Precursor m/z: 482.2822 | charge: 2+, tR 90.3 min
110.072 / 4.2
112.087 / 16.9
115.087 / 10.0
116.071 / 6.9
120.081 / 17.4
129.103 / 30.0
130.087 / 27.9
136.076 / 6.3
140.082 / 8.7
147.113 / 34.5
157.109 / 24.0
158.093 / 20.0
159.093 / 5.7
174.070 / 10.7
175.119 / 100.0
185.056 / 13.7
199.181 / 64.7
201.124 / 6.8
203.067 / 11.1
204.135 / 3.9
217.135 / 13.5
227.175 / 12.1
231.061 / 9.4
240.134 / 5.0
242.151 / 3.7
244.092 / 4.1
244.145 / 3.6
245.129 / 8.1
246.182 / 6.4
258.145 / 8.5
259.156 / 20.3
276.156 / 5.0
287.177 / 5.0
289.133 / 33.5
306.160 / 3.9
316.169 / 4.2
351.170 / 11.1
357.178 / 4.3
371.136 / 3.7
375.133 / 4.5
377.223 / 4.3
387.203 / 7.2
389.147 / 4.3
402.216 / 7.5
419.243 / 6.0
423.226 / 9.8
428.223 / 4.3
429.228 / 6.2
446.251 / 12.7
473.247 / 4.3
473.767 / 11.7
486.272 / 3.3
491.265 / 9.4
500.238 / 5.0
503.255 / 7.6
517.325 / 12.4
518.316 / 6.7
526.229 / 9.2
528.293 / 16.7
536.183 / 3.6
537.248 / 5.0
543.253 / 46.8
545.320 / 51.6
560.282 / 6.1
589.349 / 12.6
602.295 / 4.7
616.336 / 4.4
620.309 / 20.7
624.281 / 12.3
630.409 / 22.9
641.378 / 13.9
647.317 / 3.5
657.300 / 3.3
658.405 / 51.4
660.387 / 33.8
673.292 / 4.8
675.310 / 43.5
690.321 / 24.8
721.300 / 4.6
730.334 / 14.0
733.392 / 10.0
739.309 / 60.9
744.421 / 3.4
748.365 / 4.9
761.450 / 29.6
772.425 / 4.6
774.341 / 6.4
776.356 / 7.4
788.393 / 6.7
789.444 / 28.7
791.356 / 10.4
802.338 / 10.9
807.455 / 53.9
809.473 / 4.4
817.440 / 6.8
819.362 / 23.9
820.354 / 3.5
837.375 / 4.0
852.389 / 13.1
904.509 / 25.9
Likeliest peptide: RFAAVIMR - 99%
Mods: none
Elemental formula: C43H74N14O9S
Monoisotopic mass: 962.5484 Da
Mass error: +1.5 ppm
Cleavages seen: 7 of 7
Neutral mass: 962.550 Da
Matched peaks:
| m/z | ion |
|---|---|
| 175.119 | y1 |
| 306.160 | y2 |
| 419.243 | y3 |
| 518.316 | y4 |
| 589.349 | y5 |
| 660.387 | y6 |
| 807.455 | y7 |
| 446.251 | b4 |
| 545.320 | b5 |
| 658.405 | b6 |
| 789.444 | b7 |
| 157.109 | y1-18 |
| 158.093 | y1-17 |
| 289.133 | y2-17 |
| 402.216 | y3-17 |
| 429.228 | b4-17 |
| 528.293 | b5-17 |
| 641.378 | b6-17 |
| 772.425 | b7-17 |
| 517.325 | a5 |
| 630.409 | a6 |
| 761.450 | a7 |
| 473.767 | parent-17(2+) |
| 242.151 | int(AAV) |
| 112.087 | R-17 immonium |
| 120.081 | F immonium |

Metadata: The sample is from Homo sapiens. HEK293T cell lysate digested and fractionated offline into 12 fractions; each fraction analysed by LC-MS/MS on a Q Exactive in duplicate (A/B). The sample: strain: HEK293T; material: cells; method: Q Exactive, data-dependent MS/MS. Protease for the digest: trypsin. Fragmentation by HCD.